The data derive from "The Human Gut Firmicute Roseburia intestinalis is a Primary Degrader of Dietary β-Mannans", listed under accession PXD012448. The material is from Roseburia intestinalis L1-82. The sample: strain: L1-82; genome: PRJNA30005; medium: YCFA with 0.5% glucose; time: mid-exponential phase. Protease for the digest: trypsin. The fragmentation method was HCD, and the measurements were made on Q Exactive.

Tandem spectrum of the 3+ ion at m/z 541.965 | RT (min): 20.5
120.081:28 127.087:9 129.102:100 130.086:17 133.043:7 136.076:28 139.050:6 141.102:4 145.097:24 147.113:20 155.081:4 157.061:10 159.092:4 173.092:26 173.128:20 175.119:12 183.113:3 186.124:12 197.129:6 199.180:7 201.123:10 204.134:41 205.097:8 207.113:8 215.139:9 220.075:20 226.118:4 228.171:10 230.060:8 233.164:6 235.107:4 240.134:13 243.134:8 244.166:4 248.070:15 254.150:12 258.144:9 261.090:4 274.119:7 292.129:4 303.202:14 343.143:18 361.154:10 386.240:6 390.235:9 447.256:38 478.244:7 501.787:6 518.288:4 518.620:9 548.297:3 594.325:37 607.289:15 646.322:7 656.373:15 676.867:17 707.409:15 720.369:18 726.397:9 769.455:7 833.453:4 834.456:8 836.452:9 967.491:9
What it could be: {"ATVKEKMELFGSVGK": "confident"}
PTMs: none
Elemental formula: C72H122N18O22S
Calculated monoisotopic mass: 1622.8702 Da
Intensity explained: 56%
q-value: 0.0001
Protein match: Fructose-1,6-bisphosphate aldolase, class II (fba, C7G5D8)
Residues: 272-286
Protein's organism: Roseburia intestinalis
Measured neutral mass: 1622.873 Da
Residues the ladder does not order: K4-E5
Peaks accounted for: 120.08 imm F; 129.10 y1-H2O; 130.09 y1-NH3; 145.10 a2; 147.11 y1; 155.08 b2-H2O; 173.09 b2; 186.12 y2-H2O; 204.13 y2; 244.17 a3; 254.15 b3-H2O; 274.12 int FGS-H2O; 292.13 int FGS; 303.20 y3; 386.24 int KEK; 390.24 y4; 447.26 y5; 518.29 y14^3+; 548.30 y10^2+; 594.33 y6; 676.87 y12^2+; 707.41 y7; 726.40 y13^2+; 836.45 y8; 967.49 y9